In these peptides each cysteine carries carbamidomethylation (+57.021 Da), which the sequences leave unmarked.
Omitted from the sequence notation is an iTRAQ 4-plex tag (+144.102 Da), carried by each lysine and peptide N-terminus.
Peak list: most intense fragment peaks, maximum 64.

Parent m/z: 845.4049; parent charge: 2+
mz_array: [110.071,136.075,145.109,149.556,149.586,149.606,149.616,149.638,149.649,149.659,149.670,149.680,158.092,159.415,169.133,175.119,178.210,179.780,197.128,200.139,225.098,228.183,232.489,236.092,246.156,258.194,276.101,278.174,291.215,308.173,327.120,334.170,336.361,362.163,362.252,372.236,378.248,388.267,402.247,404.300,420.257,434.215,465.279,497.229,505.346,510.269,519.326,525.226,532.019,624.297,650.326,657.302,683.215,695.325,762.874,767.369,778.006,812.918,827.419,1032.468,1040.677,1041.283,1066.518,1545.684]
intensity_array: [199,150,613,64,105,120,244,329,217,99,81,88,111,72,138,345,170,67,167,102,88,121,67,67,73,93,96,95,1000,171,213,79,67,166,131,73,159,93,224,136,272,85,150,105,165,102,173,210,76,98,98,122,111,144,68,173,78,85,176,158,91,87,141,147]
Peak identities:
145.109,intact tag
175.119,y1+
525.226,b3+
767.369,y6+
362.163,b2+
136.075,Imm-Y
695.325,b5+
1066.518,y9+
158.092,y1-NH3+
497.229,a3+
510.269,y4+
624.297,b4+
334.170,a2+
Call: GCYVALDQEAYTR
How sure: 99%
PTMs: only the fixed ones
Theoretical neutral mass: 1688.7950 Da
Protein match: Long-chain fatty acid transport protein 4 (Slc27a4, Q91VE0)
Position in protein: 623-635
Neutral mass: 1688.795 Da
Residues whose order the peaks leave open: G1-C2, L6-D7, Q8-E9, A10-T12

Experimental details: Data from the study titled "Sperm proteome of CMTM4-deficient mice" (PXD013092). The sample originates from Mus musculus. Sample conditions: material: sperm; itraq mix: Cmtm4 knockout and wild type. Peptides were produced with trypsin as the protease. Tandem mass spectra were obtained on Q Exactive.